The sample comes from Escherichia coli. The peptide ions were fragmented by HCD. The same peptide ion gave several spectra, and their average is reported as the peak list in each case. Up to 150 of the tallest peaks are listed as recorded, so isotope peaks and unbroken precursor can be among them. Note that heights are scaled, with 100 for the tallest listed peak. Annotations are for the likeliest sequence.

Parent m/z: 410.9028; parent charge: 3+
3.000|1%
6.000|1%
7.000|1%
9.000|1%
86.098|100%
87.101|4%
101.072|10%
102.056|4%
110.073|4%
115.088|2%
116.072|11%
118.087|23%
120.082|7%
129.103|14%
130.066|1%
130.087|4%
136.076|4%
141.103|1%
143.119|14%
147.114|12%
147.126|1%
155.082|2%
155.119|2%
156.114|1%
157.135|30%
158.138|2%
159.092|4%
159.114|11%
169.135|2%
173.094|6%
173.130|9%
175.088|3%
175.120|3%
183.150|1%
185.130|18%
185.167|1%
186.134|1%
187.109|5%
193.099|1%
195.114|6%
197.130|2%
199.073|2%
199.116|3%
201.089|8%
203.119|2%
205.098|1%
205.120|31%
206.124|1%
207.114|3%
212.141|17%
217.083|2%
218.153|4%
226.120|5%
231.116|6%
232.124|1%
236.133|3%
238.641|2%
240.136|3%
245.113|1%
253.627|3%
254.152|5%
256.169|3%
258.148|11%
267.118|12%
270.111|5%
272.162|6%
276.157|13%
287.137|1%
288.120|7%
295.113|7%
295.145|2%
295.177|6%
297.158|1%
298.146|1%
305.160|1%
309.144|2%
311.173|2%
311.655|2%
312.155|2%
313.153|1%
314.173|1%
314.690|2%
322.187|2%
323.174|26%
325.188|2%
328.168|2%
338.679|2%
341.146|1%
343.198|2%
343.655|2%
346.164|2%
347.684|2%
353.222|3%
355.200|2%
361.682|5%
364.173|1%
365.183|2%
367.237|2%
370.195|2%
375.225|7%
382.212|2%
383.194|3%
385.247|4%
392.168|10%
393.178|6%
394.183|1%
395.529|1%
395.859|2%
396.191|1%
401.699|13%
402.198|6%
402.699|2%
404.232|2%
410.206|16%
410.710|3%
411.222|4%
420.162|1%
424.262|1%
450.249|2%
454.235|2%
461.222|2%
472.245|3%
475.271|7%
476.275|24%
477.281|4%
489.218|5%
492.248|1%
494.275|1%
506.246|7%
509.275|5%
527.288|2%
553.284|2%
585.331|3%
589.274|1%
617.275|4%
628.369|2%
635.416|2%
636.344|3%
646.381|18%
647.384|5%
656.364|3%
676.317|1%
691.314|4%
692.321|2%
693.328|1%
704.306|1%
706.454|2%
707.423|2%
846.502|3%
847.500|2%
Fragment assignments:
147.114 → y1 +K
276.157 → y2 +E
375.225 → y3 +V
476.275 → y4 +T
238.641 → y4^2
646.381 → y6 +GI
846.502 → y8 +SI
185.130 → b2 +AL
256.169 → b3 +A
472.245 → b5 +ES
585.331 → b6 +I
129.103 → y1-H2O
130.087 → y1-NH3
258.148 → y2-H2O
130.066 → y2-NH3^2
628.369 → y6-H2O
314.690 → y6-H2O^2
454.235 → b5-H2O
157.135 → a2
254.152 → internal GIT-H2O
270.111 → internal AES-H2O
272.162 → internal GIT
288.120 → internal AES
314.173 → internal LAE
385.247 → internal IGIT
86.098 → L/I immonium
102.056 → E immonium
87.101 → L/I immonium 13C
158.138 → a2 13C
186.134 → b2 13C
477.281 → y4 13C
647.384 → y6 13C
847.500 → y8 13C
Interpretation: ALAESIGITVEK
Confidence: 0.99
Alternative assignments: none in contention
Mods: none
Calculated monoisotopic mass: 1229.6867 Da
Bond coverage: 9 of 11
From protein: Lysine--tRNA ligase, heat inducible (lysU, P0A8N5)
Location: 353-364
Organism: Escherichia coli